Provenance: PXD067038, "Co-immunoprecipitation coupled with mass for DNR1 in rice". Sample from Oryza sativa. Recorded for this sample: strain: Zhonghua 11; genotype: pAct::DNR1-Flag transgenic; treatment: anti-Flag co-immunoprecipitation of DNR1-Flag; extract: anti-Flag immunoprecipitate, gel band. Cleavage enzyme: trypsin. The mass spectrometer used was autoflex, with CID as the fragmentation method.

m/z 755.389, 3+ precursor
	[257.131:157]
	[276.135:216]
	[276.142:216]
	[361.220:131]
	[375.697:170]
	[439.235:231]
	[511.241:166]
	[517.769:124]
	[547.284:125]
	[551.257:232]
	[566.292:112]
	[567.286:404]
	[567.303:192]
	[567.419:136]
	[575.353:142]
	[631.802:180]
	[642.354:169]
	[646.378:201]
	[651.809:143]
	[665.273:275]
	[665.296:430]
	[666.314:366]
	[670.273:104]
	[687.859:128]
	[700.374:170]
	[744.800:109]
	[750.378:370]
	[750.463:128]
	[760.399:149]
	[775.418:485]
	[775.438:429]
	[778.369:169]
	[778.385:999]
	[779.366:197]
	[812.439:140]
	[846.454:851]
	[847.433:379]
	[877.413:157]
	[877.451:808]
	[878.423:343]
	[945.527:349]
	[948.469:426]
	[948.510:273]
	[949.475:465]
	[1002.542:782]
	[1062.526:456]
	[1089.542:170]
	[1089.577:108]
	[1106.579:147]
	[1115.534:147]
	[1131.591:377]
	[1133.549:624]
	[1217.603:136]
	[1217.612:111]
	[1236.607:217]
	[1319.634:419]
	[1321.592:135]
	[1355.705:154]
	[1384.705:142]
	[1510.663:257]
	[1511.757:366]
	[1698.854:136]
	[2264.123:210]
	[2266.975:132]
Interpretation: HAGDLGNIVANAEGVAEATIVDK, 99%
Elemental formula: C96H158N28O35 | Calculated mass: 2263.1444 Da | Intensity explained: 48% | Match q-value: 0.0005
Ion assignments:
  276.14 b6++
  439.24 b9++
  551.26 b6
  566.29 y11++
  567.29 b12++
  631.80 b13++
  646.38 y6
  651.81 b14-NH3++
  665.30 b7
  775.42 y7
  778.39 b8
  846.45 y8
  877.45 b9
  945.53 y9
  1002.54 y10
  1062.53 b11
  1131.59 y11
  1133.55 b12
  1319.63 b14